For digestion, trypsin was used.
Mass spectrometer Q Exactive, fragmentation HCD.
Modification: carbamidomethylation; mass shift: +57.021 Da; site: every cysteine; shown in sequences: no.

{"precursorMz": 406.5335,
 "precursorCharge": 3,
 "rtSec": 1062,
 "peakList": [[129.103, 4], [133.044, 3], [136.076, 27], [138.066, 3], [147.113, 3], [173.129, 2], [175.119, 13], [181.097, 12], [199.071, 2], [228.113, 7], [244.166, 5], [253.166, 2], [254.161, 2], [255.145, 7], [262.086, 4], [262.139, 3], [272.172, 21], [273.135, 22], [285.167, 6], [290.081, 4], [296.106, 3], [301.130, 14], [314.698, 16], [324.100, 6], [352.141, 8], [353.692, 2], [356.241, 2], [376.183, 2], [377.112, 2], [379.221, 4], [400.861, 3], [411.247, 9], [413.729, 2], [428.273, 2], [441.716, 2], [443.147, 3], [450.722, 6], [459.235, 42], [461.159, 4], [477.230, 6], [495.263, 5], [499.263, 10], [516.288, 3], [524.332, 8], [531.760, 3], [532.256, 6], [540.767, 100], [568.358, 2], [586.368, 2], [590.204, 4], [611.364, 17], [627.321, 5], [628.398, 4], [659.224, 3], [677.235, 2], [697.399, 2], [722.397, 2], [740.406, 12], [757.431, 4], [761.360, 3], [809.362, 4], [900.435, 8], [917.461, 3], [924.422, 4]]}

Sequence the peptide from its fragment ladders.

The precursor at m/z 406.5335 with charge 3+ has a neutral mass of 1216.579 Da.

y ladder from the C-terminus, baseline water + proton = 19.018:
y1 175.119: +156.101 = R
y2 272.172: +97.053 = P
y3 428.273: +156.101 = R
y 757.431: +329.158 = a gap that this step does not resolve
y 917.461: +160.030 = C(+57.02)
Gap from the last y ion to MH+: 300.12 = maybe H + Y, or N + W; order not shown

From a start of one proton (1.007), the b ions read from the N-terminal end:
b2 301.130: +300.123 = maybe H + Y, or N + W; order not shown
b3 461.159: +160.029 = C(+57.02)
b4 590.204: +129.045 = E
b5 677.235: +87.031 = S

Between the cleavages of b 677.235 and y 428.273, by the precursor mass: 113.09 = L/I

The steps fix (300.123 Da)CESLRPR, where a mass stands for residues that they leave open. Mass does not tell L from I, so L stands for either.

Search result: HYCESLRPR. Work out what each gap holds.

HY accounts for the 300.123 gap (calc. 300.122).
Total: 1216.577 Da calculated, 1216.579 Da from the precursor.

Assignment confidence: 99%
Peak identities: 133.044 imm. C(cam); 136.076 imm. Y; 175.119 y1+; 254.161 y2-H2O+; 255.145 y2-NH3+; 262.086 int(CE-CO); 272.172 y2+; 273.135 a2+; 290.081 int(CE); 296.106 int(YC-CO); 301.130 b2+; 314.698 y5++; 324.100 int(YC); 377.112 int(CES); 379.221 y6++; 400.861 precursor-NH3+++; 411.247 y3-NH3+; 428.273 y3+; 443.147 b3-H2O+; 450.722 y7-NH3++; 459.235 y7++; 461.159 b3+; 524.332 y4-NH3+; 531.760 y8-H2O++; 532.256 y8-NH3++; 540.767 y8++; 590.204 b4+; 611.364 y5-NH3+; 659.224 b5-H2O+; 677.235 b5+; 740.406 y6-NH3+; 757.431 y6+; 900.435 y7-NH3+; 917.461 y7+
Likely co-fragmented peptide: RQVDQLTNDK/3 at m/z 406.21, with 147.113 y1+; 262.139 y2+; 285.167 b2+; 376.183 y3+; 477.230 y4+; 499.263 b4+; 627.321 b5+